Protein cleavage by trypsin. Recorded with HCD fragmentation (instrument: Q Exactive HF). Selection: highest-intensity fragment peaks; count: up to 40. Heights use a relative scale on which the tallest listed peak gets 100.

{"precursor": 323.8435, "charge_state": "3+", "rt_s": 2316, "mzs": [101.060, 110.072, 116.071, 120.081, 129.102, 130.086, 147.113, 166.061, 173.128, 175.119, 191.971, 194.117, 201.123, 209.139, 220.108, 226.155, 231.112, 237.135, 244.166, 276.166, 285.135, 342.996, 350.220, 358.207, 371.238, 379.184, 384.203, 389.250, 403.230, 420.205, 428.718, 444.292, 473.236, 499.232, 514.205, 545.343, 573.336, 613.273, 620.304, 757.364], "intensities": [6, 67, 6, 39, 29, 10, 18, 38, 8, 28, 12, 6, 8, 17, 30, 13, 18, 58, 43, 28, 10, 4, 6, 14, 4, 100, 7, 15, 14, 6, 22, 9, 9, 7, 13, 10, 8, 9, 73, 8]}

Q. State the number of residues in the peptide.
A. Residue count: 8.

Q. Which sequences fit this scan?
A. IVHFDNPK - 99%

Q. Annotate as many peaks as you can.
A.
mz,ion
379.184,y6 2+
620.304,y5
110.072,immonium H
237.135,int VH
244.166,y2
120.081,immonium F
129.102,y1-H2O
428.718,y7 2+
147.113,y1
209.139,int VH-CO
358.207,y3
514.205,int HFDN
226.155,y2-H2O
285.135,int HF
130.086,y1-NH3
473.236,y4
757.364,y6
384.203,int VHF
499.232,int VHFD
420.205,y7-NH3 2+
350.220,b3

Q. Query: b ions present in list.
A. b3.